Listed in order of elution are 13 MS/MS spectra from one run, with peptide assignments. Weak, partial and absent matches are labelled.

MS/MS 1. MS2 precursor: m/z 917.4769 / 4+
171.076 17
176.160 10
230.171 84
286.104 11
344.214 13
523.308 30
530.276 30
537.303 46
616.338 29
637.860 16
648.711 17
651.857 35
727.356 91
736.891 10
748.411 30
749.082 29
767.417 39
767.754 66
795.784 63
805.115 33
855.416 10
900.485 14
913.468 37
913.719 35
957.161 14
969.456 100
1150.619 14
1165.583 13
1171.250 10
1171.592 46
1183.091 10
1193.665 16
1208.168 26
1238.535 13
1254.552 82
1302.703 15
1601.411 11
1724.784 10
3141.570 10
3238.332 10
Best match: (+229.16)-NGEK(+229.16)GETGAP(+15.99)GLK(+229.16)GENGLP(+15.99)GDNGAP(+15.99)GPMGPR
P(correct): 0.25
Alternatives: (+229.16)-NGEK(+229.16)GETGAP(+15.99)GLK(+229.16)GENGLP(+15.99)GDNGAPGPM(+15.99)GPR (0.10); none of these (0.65)
The site of the modification is ambiguous.
Fragment matches (first sequence): y7 727.356; y9 855.416; y10 969.456; y13 1254.552; y22 2+ 1183.091; b1 344.214; b3 530.276; b6 2+ 537.303; b8 2+ 616.338; b9 1302.703; b9 2+ 651.857; b11 2+ 736.891; b16 3+ 748.411; b17 2+ 1150.619; b17 3+ 767.417; b18 3+ 805.115; b23 3+ 957.161; int. P(+15.99)G 171.076; int. P(+15.99)GD 286.104; cleaved tag 230.171; b17 3+ iso1 767.754

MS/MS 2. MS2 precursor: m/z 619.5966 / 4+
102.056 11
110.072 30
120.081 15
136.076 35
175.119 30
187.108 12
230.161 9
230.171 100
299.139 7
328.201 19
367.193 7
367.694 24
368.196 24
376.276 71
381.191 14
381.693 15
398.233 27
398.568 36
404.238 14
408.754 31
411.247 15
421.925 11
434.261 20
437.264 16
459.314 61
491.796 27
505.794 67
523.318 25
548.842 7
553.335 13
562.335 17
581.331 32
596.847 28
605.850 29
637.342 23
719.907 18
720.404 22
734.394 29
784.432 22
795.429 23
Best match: (+229.16)-NK(+229.16)DGHISVEELGDVM(+15.99)K(+229.16) picked at isotope +1
P(correct): 0.99
PTMs: a TMT 6/10/11-plex tag on the N-terminus, a TMT 6/10/11-plex tag on K2, oxidation on M15 and a TMT 6/10/11-plex tag on K16 | Formula: C98[13C]12H183N24[15N]3O34S | Calculated mass: 2473.3455 Da
Fragment matches: y1 376.276; b3 2+ 408.754; b4 2+ 437.264; b5 2+ 505.794; b6 2+ 562.335; b7 2+ 605.850; b7 3+ 404.238; b9 2+ 719.907; b10 2+ 784.432; y2-CH4SO 459.314; b6-H2O 2+ 553.335; b7-H2O 2+ 596.847; imm. E 102.056; imm. H 110.072; cleaved tag 230.171; b9 2+ iso1 720.404

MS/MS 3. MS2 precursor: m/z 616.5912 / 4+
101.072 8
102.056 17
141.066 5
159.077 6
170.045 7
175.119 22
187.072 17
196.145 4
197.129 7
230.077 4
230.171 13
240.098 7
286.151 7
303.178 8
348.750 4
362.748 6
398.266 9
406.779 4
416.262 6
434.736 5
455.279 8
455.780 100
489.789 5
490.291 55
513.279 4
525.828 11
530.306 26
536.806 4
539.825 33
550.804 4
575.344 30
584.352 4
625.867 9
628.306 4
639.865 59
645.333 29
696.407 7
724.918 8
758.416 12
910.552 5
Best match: (+229.16)-K(+229.16)HADS(-18.01)VAELGEQIDNLQR
P(correct): 0.90
PTMs: a TMT 6/10/11-plex tag on the N-terminus, a TMT 6/10/11-plex tag on K1 and dehydration on S5 | Formula: C100[13C]8H177N29[15N]2O34 | Calculated mass: 2462.3283 Da | Precursor error: +3.0 ppm
Fragment matches: y1 175.119; y2 303.178; y3 416.262; y4 530.306; y5 645.333; y6 758.416; b2 2+ 362.748; b3 2+ 398.266; b4 910.552; b4 2+ 455.780; b5 2+ 490.291; b6 2+ 539.825; b7 2+ 575.344; b8 2+ 639.865; b9 2+ 696.407; b10 2+ 724.918; y2-NH3 286.151; y4-NH3 513.279; y5-NH3 628.306; y7-H2O 2+ 434.736; int. AD-CO 159.077; int. AD 187.072; int. DN 230.077; imm. Q 101.072; imm. E 102.056; cleaved tag 230.171

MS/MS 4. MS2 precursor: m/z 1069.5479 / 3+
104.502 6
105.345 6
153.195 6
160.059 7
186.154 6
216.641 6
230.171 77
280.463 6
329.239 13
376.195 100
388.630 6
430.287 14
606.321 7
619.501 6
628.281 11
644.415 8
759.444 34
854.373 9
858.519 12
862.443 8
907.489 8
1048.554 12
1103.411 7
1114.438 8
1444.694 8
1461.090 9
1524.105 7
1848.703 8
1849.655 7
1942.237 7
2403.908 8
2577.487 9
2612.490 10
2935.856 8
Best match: (+229.16)-VTLTDVSQTSASLM(+15.99)WEK(+229.16)PEHDGGSR picked at isotope +1
P(correct): 0.70
Alternatives: (+229.16)-VTLTDVSQTSASLMW(+15.99)EK(+229.16)PEHDGGSR picked at isotope +1 (0.20)
The site of the modification is ambiguous.
Fragment matches (first sequence): y4 376.195; y6 628.281; y8 854.373; y9 2+ 606.321; b1 329.239; b2 430.287; b4 644.415; b5 759.444; b6 858.519; cleaved tag 230.171

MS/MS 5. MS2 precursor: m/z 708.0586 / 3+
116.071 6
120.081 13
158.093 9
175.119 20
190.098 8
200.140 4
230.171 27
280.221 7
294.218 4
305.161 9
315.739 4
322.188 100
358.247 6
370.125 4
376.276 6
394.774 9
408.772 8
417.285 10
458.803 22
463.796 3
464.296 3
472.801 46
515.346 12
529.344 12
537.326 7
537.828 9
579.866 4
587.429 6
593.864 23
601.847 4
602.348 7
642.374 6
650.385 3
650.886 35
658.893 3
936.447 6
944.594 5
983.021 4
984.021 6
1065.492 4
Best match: (+229.16)-K(+229.16)AGTQIENIE(+14.02)EDFR
P(correct): 0.40
Alternatives: (+229.16)-K(+229.16)AGTQIENIEE(+14.02)DFR (0.40); (+229.16)-K(+229.16)AGTQIENIEED(+14.02)FR (0.10)
The site of the modification is ambiguous.
Fragment matches (first sequence): y1 175.119; y2 322.188; y7 936.447; y8 1065.492; b1 587.429; b1 2+ 294.218; b3 2+ 358.247; b4 2+ 408.772; b5 944.594; b5 2+ 472.801; b6 2+ 529.344; b7 2+ 593.864; b8 2+ 650.886; y1-NH3 158.093; y2-NH3 305.161; b5-H2O 2+ 463.796; b8-NH3 2+ 642.374; imm. F 120.081; cleaved tag 230.171; b5-H2O 2+ iso1 464.296

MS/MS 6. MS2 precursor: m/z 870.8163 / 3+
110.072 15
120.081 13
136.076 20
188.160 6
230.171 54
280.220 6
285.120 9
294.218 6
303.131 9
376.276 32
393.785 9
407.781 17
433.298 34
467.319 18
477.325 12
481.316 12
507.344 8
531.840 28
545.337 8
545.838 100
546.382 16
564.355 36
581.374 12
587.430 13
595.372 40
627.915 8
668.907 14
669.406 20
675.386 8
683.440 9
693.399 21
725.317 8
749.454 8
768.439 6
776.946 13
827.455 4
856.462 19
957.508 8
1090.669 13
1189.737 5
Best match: (+229.16)-K(+229.16)INFEVFTDTTYESTK(+229.16)
P(correct): 0.99
PTMs: a TMT 6/10/11-plex tag on the N-terminus, a TMT 6/10/11-plex tag on K1 and a TMT 6/10/11-plex tag on K16 | Formula: C111[13C]12H191N22[15N]3O36 | Calculated mass: 2609.4197 Da | Precursor error: +2.8 ppm
Fragment matches: y1 376.276; y2 477.325; y3 564.355; y4 693.399; y5 856.462; y6 957.508; b1 587.430; b1 2+ 294.218; b3 2+ 407.781; b4 2+ 481.316; b5 1090.669; b5 2+ 545.838; b6 1189.737; b6 2+ 595.372; b7 2+ 668.907; b9 2+ 776.946; y4-H2O 675.386; imm. F 120.081; imm. Y 136.076; cleaved tag 230.171; b7 2+ iso1 669.406

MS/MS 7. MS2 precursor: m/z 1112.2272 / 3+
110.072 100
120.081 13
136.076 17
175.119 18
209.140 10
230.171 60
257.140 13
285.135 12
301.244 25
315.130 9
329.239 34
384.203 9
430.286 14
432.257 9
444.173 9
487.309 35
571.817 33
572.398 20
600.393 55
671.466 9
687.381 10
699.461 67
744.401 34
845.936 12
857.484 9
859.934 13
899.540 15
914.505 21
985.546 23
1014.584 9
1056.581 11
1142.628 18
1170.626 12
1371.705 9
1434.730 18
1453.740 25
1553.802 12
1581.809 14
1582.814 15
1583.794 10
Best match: (+229.16)-VTGLVE(+14.02)GNEYEFHVM(+15.99)AENAAGIGPASGISR
P(correct): 0.85
Alternatives: none of these (0.15)
PTMs: a TMT 6/10/11-plex tag on the N-terminus, methylation on E6 and oxidation on M15 | Formula: C142[13C]4H229N38[15N]O48S | Calculated mass: 3333.6502 Da | Precursor error: +2.9 ppm
Fragment matches: y1 175.119; y4 432.257; y7 687.381; y8 744.401; y9 857.484; y10 914.505; y11 985.546; y12 1056.581; y13 1170.626; b1 329.239; b2 430.286; b3 487.309; b4 600.393; b5 699.461; b7 899.540; b9 1142.628; b11 1434.730; b12 1581.809; b13 2+ 859.934; y16-CH4SO 1453.740; a1 301.244; a4 572.398; a5 671.466; a12 1553.802; int. FH-CO 257.140; int. FH 285.135; int. E(+14.02)GN 315.130; int. FHV 384.203; int. E(+14.02)GNE 444.173; imm. H 110.072; imm. F 120.081; imm. Y 136.076; cleaved tag 230.171; b12 iso1 1582.814

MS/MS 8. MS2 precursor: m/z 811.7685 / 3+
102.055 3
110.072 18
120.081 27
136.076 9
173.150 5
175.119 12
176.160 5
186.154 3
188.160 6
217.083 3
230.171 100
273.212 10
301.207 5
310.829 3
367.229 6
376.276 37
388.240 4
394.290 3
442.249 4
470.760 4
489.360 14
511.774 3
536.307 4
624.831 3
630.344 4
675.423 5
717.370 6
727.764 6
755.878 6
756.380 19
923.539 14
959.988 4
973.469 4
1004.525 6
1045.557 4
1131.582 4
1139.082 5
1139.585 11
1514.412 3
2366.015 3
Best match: (+229.16)-ASQNSFRVEFDTFGELK(+229.16)
P(correct): 0.99
PTMs: a TMT 6/10/11-plex tag on the N-terminus and a TMT 6/10/11-plex tag on K17 | Formula: C104[13C]8H171N25[15N]2O33 | Calculated mass: 2432.2742 Da | Precursor error: +3.9 ppm
Fragment matches: y1 376.276; y2 489.360; y4 675.423; y6 923.539; b1 301.207; b2 388.240; b4 630.344; b5 717.370; b9 2+ 624.831; b11 2+ 755.878; a1 273.212; imm. E 102.055; imm. F 120.081; cleaved tag 230.171

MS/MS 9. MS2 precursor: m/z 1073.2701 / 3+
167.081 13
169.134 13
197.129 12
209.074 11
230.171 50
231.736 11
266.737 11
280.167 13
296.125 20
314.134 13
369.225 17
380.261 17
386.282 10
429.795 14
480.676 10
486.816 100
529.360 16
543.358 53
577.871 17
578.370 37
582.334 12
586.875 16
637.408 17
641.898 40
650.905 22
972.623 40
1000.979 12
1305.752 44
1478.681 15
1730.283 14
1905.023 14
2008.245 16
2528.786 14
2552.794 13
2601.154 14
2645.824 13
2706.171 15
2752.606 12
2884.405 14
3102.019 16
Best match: (+229.16)-K(+229.16)TAVNISQPSEPSDPVTILAENVPPR
P(correct): 0.90
PTMs: a TMT 6/10/11-plex tag on the N-terminus and a TMT 6/10/11-plex tag on K1 | Formula: C136[13C]8H239N35[15N]2O45 | Calculated mass: 3216.7760 Da | Precursor error: +3.9 ppm
Fragment matches: y3 369.225; y5 582.334; y12 1305.752; b3 2+ 380.261; b4 2+ 429.795; b5 972.623; b5 2+ 486.816; b6 2+ 543.358; b7 2+ 586.875; b8 2+ 650.905; b7-H2O 2+ 577.871; b8-H2O 2+ 641.898; int. PV-CO 169.134; int. PV 197.129; int. PSE-H2O 296.125; int. PSE 314.134; cleaved tag 230.171

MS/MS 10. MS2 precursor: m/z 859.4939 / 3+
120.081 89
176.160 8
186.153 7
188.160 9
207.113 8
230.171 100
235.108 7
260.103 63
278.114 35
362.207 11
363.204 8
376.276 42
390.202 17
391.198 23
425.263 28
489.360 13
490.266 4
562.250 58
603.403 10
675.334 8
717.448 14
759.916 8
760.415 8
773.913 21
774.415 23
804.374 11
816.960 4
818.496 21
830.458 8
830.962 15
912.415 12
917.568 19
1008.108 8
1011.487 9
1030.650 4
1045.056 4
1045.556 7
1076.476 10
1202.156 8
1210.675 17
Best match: (+229.16)-C(+57.02)GDLEE(+14.02)ELK(+229.16)IVTNNLK(+229.16)
P(correct): 0.45
Alternatives: (+229.16)-C(+57.02)GDLEEE(+14.02)LK(+229.16)IVTNNLK(+229.16) (0.45)
The site of the modification is ambiguous.
Fragment matches (first sequence): y1 376.276; y2 489.360; y3 603.403; y4 717.448; y5 818.496; y6 917.568; y7 1030.650; y13 2+ 1008.108; b1 390.202; b3 562.250; b4 675.334; b5 804.374; b7 1076.476; b9 2+ 773.913; b10 2+ 830.458; a1 362.207; cleaved tag 230.171; b9 2+ iso1 774.415; b10 2+ iso1 830.962

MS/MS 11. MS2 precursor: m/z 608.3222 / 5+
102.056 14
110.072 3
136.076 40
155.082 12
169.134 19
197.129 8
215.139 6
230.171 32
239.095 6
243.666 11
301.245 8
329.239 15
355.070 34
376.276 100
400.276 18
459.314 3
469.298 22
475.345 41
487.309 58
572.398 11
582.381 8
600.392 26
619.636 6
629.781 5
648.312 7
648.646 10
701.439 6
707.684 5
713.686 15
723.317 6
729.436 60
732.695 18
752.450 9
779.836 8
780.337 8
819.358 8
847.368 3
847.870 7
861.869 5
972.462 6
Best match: (+229.16)-VASIEIGPVSGQIMHAIGEEGGYVK(+229.16) and a calcium ion in place of two protons (+37.947 Da), position not fixed by the fragments
P(correct): 0.40
Alternatives: none of these (0.60)
Fragment matches: y1 376.276; y2 475.345; y5 752.450; y16 3+ 648.312; y18 3+ 713.686; y19 3+ 732.695; b1 329.239; b2 400.276; b3 487.309; b4 600.392; b5 729.436; b3-H2O 469.298; b4-H2O 582.381; a1 301.245; a3 459.314; a4 572.398; a5 701.439; int. GP 155.082; int. PV-CO 169.134; int. PV 197.129; imm. E 102.056; imm. H 110.072; imm. Y 136.076; cleaved tag 230.171; y16 3+ iso1 648.646

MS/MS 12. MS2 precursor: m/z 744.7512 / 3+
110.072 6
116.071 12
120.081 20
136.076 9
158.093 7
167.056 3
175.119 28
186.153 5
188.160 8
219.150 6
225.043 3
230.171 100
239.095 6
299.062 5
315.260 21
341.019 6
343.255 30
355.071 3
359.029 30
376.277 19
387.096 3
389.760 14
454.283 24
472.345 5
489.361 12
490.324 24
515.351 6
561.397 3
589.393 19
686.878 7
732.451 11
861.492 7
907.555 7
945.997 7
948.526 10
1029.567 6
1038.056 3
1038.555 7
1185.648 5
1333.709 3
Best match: (+229.16)-IFVE(+14.02)ESVYDEFVK(+229.16)R
P(correct): 0.85
Alternatives: none of these (0.15)
PTMs: a TMT 6/10/11-plex tag on the N-terminus, methylation on E4 and a TMT 6/10/11-plex tag on K13 | Formula: C99[13C]8H164N20[15N]2O29 | Calculated mass: 2231.2244 Da | Precursor error: +3.3 ppm
Fragment matches: y1 175.119; y4 2+ 389.760; y5 907.555; y5 2+ 454.283; y7 1185.648; b1 343.255; b2 490.324; b3 589.393; b4 732.451; b5 861.492; b6 948.526; b13 2+ 1029.567; y1-NH3 158.093; y2-NH3 515.351; a1 315.260; a3 561.397; imm. F 120.081; imm. Y 136.076; cleaved tag 230.171

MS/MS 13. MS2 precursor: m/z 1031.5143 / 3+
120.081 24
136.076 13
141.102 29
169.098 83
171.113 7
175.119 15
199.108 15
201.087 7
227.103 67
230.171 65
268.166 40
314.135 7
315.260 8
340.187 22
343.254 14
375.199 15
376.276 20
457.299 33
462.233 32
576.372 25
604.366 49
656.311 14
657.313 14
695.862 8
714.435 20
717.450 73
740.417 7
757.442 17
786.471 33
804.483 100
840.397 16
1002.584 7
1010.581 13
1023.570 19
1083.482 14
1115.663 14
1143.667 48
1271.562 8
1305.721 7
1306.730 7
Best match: no reliable match

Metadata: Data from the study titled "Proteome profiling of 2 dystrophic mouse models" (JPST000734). Source species: Mus musculus. Sample details: strain: C57BL/6 background; material: tibialis anterior muscle; health: mixed: healthy and Duchenne muscular dystrophy models; time: 80 weeks of age; multiplexed genotypes: wild type, mdx, mdx52 (3 mice each); fraction: IEF fraction 67. Protein digestion was performed with trypsin. Acquisition details: instrument Q Exactive, fragmentation HCD.